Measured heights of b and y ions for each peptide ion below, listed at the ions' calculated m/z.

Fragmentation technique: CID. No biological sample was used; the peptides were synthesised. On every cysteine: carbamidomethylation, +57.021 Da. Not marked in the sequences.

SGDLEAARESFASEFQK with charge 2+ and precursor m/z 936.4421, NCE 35
260.088 1 b3
275.171 7 y2
373.172 4 b4
422.240 38 y3
472.230 2 y8++
502.214 10 b5
536.751 2 y9++
551.282 16 y4
573.251 10 b6
582.270 4 b11++
614.801 18 y10++
617.789 9 b12++
638.314 35 y5
644.289 7 b7
650.320 3 y11++
661.305 6 b13++
685.839 40 y12++
709.352 26 y6
725.826 7 b14++
750.360 10 y13++
799.360 22 b15++
800.390 29 b8
856.420 23 y7
863.389 17 b16++
864.415 25 y15++
929.432 18 b9
943.452 11 y8
1016.464 31 b10
1072.495 17 y9
1163.533 77 b11
1228.596 13 y10
1234.570 83 b12
1299.633 12 y11
1321.602 35 b13
1370.670 15 y12
1450.645 100 b14
1499.713 3 y13
1597.713 61 b15
1612.797 1 y14
1725.771 39 b16
1727.823 7 y15

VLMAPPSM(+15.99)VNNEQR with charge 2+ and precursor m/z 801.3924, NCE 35
303.178 2 y2
344.200 4 b3
415.237 7 b4
432.220 1 y3
453.709 1 y7++
497.225 1 y8++
512.290 1 b5
546.263 2 y4
594.277 100 y10++
609.343 1 b6
629.796 18 y11++
660.306 2 y5
695.316 9 y12++
696.375 1 b7
751.858 2 y13++
759.374 2 y6
843.410 2 b8
906.410 1 y7
942.479 2 b9
993.442 1 y8
1056.522 1 b10
1090.495 5 y9
1170.565 2 b11
1187.547 46 y10
1258.584 3 y11
1299.607 1 b12
1389.625 1 y12
1427.666 1 b13

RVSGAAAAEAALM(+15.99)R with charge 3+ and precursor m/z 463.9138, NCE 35
175.119 8 y1
218.123 1 y3++
253.641 2 y4++
256.177 1 b2
271.656 1 b6++
289.160 6 y5++
307.174 18 b7++
322.154 23 y2
342.693 45 b8++
353.681 8 y6++
389.200 79 y7++
400.230 2 b4
407.214 64 b9++
424.718 3 y8++
435.238 50 y3
442.733 100 b10++
471.267 3 b5
478.251 32 b11++
506.276 53 y4
524.266 1 y11++
534.793 28 b12++
542.305 14 b6
567.782 1 y12++
577.313 40 y5
608.311 25 b13++
613.342 36 b7
617.316 1 y13++
684.379 14 b8
706.355 23 y6
777.392 5 y7
813.421 10 b9
848.429 1 y8
884.458 2 b10
955.496 2 b11
1068.580 1 b12

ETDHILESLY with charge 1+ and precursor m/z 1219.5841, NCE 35
346.124 1 b3
382.197 1 y3
483.183 10 b4
511.240 1 y4
596.267 43 b5
624.324 1 y5
709.352 38 b6
737.408 2 y6
838.394 80 b7
874.467 10 y7
925.426 48 b8
989.494 3 y8
1038.510 100 b9
1090.542 2 y9

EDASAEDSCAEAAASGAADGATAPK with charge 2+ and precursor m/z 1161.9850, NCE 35
416.250 1 y4
544.273 13 y13++
544.309 13 y6
579.791 3 y14++
659.336 21 y7
718.253 11 b7
730.373 23 y8
801.410 14 y9
805.285 9 b8
858.432 65 y10
925.397 2 y20++
945.464 100 y11
965.315 8 b9
1004.432 6 y22++
1016.501 91 y12
1036.352 5 b10
1039.950 9 y23++
1087.538 75 y13
1097.464 11 y24++
1165.395 6 b11
1236.432 20 b12
1287.618 31 y15
1307.469 19 b13
1358.655 43 y16
1378.506 36 b14
1465.538 23 b15
1593.597 12 b17
1605.717 22 y18
1664.634 8 b18
1720.744 15 y19
1779.661 9 b19
1849.787 15 y20
1907.720 3 b21
1920.824 4 y21

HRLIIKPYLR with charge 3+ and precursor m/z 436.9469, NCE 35
175.119 9 y1
204.129 1 b3++
226.137 2 y3++
260.671 5 b4++
274.663 27 y4++
288.203 8 y2
294.167 3 b2
317.213 6 b5++
338.711 4 y5++
381.261 26 b6++
407.251 8 b3
429.787 4 b7++
451.266 9 y3
511.319 3 b8++
520.335 24 b4
548.319 100 y4
586.387 3 y9++
633.419 36 b5
676.414 4 y5
761.514 11 b6
789.498 1 y6
902.582 1 y7

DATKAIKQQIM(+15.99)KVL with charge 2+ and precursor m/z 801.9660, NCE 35
231.170 1 y2
288.119 2 b3
359.265 4 y3
416.214 3 b4
438.255 1 y7++
487.251 9 b5
502.302 1 y8++
506.301 3 y4
549.319 1 b10++
594.363 3 y10++
600.335 19 b6
619.385 3 y5
622.837 2 b11++
658.410 3 y11++
728.430 100 b7
736.419 21 b13++
747.443 7 y6